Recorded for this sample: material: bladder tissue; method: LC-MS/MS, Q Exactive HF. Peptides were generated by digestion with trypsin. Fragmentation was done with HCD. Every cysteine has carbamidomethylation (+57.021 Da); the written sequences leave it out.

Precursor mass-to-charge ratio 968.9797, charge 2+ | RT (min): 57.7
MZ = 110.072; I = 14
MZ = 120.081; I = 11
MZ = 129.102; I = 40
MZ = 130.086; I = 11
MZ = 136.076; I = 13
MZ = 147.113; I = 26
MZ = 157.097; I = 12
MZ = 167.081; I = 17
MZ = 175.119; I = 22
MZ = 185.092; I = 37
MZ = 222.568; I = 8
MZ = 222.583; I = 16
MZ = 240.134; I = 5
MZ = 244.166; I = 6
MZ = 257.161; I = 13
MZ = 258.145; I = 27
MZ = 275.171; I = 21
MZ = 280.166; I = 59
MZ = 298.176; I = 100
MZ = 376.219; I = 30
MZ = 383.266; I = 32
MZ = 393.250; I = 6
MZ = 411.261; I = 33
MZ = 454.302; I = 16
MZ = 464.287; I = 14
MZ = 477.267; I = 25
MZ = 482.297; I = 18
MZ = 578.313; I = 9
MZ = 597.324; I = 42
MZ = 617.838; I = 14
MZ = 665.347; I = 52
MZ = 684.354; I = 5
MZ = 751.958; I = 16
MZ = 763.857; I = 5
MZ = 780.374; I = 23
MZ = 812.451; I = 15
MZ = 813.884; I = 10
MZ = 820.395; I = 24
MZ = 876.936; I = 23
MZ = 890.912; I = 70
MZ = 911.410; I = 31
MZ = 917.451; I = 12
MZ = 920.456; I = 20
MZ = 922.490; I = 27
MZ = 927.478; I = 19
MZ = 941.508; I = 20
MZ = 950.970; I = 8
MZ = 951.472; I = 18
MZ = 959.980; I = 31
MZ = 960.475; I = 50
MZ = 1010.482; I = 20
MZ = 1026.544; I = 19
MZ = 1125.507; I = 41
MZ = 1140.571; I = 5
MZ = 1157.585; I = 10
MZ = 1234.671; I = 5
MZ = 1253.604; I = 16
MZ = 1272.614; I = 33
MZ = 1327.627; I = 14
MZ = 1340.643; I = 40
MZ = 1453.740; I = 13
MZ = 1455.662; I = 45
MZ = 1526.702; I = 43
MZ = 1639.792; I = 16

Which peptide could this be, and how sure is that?
PSLLADSKDVMDSTTTQK (99%)

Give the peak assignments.
- 129.10: y1-H2O
- 130.09: y1-NH3
- 147.11: y1
- 157.10: a2
- 167.08: b2-H2O
- 185.09: b2
- 257.16: y2-H2O
- 258.15: y2-NH3
- 275.17: y2
- 280.17: b3-H2O
- 298.18: b3
- 376.22: y3
- 383.27: a4
- 393.25: b4-H2O
- 411.26: b4
- 454.30: a5
- 464.29: b5-H2O
- 477.27: y4
- 482.30: b5
- 578.31: y5
- 597.32: b6
- 665.35: y6
- 684.35: b7
- 763.86: y14++
- 780.37: y7
- 812.45: b8
- 820.40: y15++
- 876.94: y16++
- 911.41: y8
- 920.46: y17++
- 927.48: b9
- 959.98: prec-H2O++
- 960.48: prec-NH3++
- 1010.48: y9
- 1026.54: b10
- 1125.51: y10
- 1157.59: b11
- 1253.60: y11
- 1272.61: b12
- 1340.64: y12
- 1455.66: y13
- 1526.70: y14
- 1639.79: y15

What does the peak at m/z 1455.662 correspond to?
Identity of m/z 1455.662: y13 - the last 13 residues (DSKDVMDSTTTQK), charge 1+.

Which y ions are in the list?
y1, y2, y3, y4, y5, y6, y7, y8, y9, y10, y11, y12, y13, y14, y15, y16 and y17.

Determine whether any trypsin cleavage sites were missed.
1 missed, following K8.

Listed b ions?
b2, b3, b4, b5, b6, b7, b8, b9, b10, b11 and b12.